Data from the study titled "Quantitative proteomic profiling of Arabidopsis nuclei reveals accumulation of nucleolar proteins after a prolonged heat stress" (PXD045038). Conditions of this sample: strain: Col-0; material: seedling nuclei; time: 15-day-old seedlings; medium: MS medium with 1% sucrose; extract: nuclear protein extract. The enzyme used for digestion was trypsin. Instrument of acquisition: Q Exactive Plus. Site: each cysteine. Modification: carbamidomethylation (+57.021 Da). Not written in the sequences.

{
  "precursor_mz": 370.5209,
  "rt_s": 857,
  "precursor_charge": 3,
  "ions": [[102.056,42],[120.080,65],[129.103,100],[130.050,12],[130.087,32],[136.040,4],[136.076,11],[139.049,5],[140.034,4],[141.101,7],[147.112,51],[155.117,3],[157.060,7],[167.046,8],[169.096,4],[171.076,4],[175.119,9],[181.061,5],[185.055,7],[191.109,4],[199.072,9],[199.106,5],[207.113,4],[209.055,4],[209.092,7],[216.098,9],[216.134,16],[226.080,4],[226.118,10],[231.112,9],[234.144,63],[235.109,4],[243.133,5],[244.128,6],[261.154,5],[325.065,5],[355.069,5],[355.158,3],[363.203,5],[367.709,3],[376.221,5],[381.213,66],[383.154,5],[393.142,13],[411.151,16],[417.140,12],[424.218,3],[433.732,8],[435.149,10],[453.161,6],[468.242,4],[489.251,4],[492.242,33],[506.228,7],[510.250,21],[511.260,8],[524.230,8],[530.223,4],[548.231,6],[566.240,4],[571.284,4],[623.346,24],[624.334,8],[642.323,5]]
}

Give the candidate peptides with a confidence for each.
  NEDKLEFSK - very high, 99%

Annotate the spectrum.
129.103 is y1-H2O+; 381.213 is y3+; 120.080 is immonium F; 234.144 is y2+; 147.112 is y1+; 102.056 is immonium E; 492.242 is y4-H2O+; 130.087 is y1-NH3+; 623.346 is y5+; 510.250 is y4+; 216.134 is y2-H2O+; 216.098 is a2+; 433.732 is y7++; 244.128 is DK internal; 243.133 is LE internal; 376.221 is y6++; 363.203 is y3-H2O+; 226.080 is b2-H2O+; 489.251 is y8-H2O++; 191.109 is y3++; 235.109 is b4-H2O++; 367.709 is y6-NH3++
Probable second peptide in the scan: PAFYGGK/2 at m/z 370.19, with 169.096 is b2+; 261.154 is y3+; 424.218 is y4+; 571.284 is y5+; 642.323 is y6+